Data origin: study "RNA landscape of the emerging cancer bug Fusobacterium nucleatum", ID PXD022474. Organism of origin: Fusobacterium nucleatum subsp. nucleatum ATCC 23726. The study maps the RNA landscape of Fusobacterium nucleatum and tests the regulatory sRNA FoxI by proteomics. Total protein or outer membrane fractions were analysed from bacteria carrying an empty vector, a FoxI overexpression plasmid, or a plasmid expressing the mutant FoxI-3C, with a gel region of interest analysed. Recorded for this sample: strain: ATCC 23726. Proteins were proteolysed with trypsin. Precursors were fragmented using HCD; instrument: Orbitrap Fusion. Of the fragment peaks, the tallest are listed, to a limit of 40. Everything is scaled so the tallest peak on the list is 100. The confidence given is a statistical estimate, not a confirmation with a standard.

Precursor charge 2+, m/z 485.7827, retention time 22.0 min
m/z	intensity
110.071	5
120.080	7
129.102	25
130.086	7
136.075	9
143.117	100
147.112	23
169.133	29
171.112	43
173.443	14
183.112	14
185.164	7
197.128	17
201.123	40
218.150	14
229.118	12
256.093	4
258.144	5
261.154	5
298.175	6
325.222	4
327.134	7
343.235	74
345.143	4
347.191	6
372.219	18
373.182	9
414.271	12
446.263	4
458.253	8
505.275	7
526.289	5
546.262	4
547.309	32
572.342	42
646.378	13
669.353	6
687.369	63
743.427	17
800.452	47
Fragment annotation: 147.112 -> y1+, 343.235 -> y3+, 414.271 -> y4+, 572.342 -> y6+, 687.369 -> y7+, 800.452 -> y8+, 171.112 -> b2+, 129.102 -> y1-H2O+, 130.086 -> y1-NH3+, 325.222 -> y3-H2O+, 669.353 -> y7-H2O+, 143.117 -> a2+, 169.133 -> internal PV-CO, 197.128 -> internal PV, 201.123 -> internal ID-CO, 229.118 -> internal ID, 345.143 -> internal DGTA
Top hit: AVIDGTAPVK [almost certain]
PTMs: none
Molecular formula: C43H75N11O14
Mass error: +1.4 ppm
Intensity explained: 71%
Cleavages seen: 6 of 9
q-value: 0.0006
Protein's organism: Fusobacterium nucleatum
Observed mass: 969.551 Da